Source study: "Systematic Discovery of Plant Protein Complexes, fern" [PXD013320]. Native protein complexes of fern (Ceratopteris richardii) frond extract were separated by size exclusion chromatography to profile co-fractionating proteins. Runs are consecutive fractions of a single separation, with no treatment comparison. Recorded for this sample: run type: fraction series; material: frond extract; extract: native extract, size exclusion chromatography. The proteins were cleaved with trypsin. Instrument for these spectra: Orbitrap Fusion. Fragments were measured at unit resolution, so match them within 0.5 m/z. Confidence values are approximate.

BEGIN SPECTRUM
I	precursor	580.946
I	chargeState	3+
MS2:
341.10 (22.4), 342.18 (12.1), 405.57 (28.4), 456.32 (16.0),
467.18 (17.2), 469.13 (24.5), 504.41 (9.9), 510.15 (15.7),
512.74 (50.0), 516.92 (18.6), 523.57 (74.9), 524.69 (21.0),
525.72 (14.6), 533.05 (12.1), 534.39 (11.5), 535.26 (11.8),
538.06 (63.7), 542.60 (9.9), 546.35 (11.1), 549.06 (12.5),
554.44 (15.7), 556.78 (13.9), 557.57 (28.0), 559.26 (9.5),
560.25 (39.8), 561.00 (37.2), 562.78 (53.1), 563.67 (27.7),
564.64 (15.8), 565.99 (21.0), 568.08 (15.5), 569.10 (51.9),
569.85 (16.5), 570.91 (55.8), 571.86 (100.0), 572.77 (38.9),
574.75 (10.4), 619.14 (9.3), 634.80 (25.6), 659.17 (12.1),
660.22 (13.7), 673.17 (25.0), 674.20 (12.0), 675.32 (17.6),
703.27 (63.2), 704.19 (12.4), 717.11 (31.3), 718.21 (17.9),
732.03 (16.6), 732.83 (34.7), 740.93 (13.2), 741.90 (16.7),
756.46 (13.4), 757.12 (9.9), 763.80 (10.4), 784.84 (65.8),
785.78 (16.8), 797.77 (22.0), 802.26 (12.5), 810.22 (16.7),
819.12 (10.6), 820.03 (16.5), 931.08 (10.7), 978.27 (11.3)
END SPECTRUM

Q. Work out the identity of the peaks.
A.
510.15  y4
673.17  y5
810.22  y6
456.32  y7++
512.74  y8++
634.80  y10++
703.27  y11++
784.84  y12++
717.11  b6
797.77  b13++
674.20  y5 isotope
718.21  b6 isotope

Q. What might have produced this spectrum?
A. ATYHEDITHYSYIK
Confidence: 99%

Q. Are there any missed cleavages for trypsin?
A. None present.